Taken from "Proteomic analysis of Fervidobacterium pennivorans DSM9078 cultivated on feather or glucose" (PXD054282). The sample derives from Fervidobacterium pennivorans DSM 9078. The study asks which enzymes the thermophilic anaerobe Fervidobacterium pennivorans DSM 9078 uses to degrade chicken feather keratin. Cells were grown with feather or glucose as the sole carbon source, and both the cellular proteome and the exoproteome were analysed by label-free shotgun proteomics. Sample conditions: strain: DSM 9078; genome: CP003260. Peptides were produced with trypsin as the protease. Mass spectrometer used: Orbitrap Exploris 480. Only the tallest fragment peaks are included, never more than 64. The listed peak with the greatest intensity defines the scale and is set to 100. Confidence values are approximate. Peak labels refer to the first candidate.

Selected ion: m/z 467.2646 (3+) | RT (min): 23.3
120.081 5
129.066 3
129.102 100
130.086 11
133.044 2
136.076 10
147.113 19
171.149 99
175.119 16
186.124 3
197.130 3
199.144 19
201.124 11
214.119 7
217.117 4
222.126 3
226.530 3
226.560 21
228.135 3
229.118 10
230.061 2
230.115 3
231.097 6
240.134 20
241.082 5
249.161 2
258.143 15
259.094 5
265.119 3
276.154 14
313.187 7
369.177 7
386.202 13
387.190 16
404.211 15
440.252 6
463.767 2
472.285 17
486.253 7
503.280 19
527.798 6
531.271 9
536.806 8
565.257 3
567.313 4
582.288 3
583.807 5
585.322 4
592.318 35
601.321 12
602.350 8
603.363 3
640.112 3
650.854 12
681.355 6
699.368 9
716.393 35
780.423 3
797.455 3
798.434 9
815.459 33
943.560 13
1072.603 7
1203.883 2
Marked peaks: 147.11 = y1 +K, 276.15 = y2 +E, 404.21 = y3 +Q, 503.28 = y4 +V, 602.35 = y5 +V, 716.39 = y6 +N, 815.46 = y7 +V, 943.56 = y8 +K, 472.29 = y8^2, 1072.60 = y9 +E, 536.81 = y9^2, 601.32 = y10^2 +E, 650.85 = y11^2 +V, 199.14 = b2 +VV, 585.32 = b5 +EEK, 798.43 = b7 +VN, 129.10 = y1-H2O, 130.09 = y1-NH3, 258.14 = y2-H2O, 386.20 = y3-H2O, 387.19 = y3-NH3, 486.25 = y4-NH3, 699.37 = y6-NH3, 797.46 = y7-H2O, 463.77 = y8-NH3^2, 527.80 = y9-H2O^2, 592.32 = y10-H2O^2, 567.31 = b5-H2O, 780.42 = b7-H2O, 440.25 = b8-H2O^2, 171.15 = a2, 186.12 = int VN-CO, 201.12 = int VE-CO, 214.12 = int VN, 228.14 = int VQ, 229.12 = int VE, 231.10 = int EE-CO, 241.08 = int EE-H2O, 259.09 = int EE, 313.19 = int VNV
Potential peptides:
1. VVEEKVNVVQEK: almost certain, 99%
Mods: none; Formula: C61H106N16O21; Error: +0.1 ppm; Source protein: Uncharacterized protein (Ferpe_1916, H9UEM2); Location: 264-275; Taxon: Fervidobacterium pennivorans; Neutral mass: 1398.772 Da; Order taken from the database: none